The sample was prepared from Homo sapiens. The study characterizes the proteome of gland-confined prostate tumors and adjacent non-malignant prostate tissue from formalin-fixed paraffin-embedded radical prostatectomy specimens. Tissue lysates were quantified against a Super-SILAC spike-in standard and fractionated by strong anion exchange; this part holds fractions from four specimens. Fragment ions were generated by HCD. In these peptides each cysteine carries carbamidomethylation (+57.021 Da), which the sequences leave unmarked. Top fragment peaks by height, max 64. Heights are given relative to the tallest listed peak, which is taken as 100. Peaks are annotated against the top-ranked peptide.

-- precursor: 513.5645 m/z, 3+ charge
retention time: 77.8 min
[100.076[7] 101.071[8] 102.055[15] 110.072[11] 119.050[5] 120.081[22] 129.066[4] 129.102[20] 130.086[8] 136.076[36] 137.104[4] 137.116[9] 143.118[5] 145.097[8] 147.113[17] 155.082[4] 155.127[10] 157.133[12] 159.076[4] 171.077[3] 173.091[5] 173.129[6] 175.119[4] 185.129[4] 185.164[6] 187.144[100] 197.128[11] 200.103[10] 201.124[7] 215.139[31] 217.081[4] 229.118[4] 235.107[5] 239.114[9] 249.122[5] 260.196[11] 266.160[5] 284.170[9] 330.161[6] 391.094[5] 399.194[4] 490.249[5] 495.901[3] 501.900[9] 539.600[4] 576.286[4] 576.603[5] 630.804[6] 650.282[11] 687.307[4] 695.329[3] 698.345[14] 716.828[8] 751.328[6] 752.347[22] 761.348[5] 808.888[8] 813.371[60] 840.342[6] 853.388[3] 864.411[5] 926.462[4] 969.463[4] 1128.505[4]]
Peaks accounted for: {"imm. E": 102.055, "imm. H": 110.072, "imm. F": 120.081, "y1-H2O": 129.102, "y1-NH3": 130.086, "a2": 145.097, "y1": 147.113, "b2-H2O": 155.082, "b2": 173.091, "y2": 260.196, "y4": 490.249, "y5": 650.282, "b6": 687.307, "y6": 751.328}
Proposed sequence: ATTHFETTCDDIK
Reliability: 0.99
Could also be: none
Modified residues: only the fixed ones; Chemical formula: C64H99N17O25S; Calculated mass: 1537.6719 Da; Residues the ladder does not order: A1-T2, T3-E6